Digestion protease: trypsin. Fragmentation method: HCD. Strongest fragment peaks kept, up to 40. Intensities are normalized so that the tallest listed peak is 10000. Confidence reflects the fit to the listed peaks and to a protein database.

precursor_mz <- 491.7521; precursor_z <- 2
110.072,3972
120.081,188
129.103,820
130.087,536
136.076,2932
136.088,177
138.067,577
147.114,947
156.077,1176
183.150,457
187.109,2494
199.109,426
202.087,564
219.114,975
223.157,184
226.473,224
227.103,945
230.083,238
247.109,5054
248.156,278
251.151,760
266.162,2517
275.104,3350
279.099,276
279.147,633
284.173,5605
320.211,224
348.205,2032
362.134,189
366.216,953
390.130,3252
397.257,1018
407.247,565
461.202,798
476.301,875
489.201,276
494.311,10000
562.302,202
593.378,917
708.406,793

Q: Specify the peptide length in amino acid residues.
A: 8 residues long.

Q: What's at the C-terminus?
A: The residue is lysine (K).

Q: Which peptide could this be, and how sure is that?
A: [-17.0265]-QYDVPLHK [99%]

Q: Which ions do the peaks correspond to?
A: 110.072: immonium H; 129.103: y1-H2O; 130.087: y1-NH3; 136.076: immonium Y; 147.114: y1; 223.157: int(LH-CO); 247.109: a2; 251.151: int(LH); 266.162: y2-H2O; 275.104: b2; 279.099: int(YD); 284.173: y2; 348.205: int(PLH); 362.134: a3; 390.130: b3; 397.257: y3; 461.202: a4; 476.301: y4-H2O; 489.201: b4; 494.311: y4; 593.378: y5; 708.406: y6

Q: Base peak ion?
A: The signal at m/z 494.311 is annotated y4: the last 4 residues (PLHK), charge 1+.

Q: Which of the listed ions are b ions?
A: b2, b3 and b4.

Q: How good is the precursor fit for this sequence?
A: The calculated m/z comes out at 491.7533, for an error of -2.4 ppm.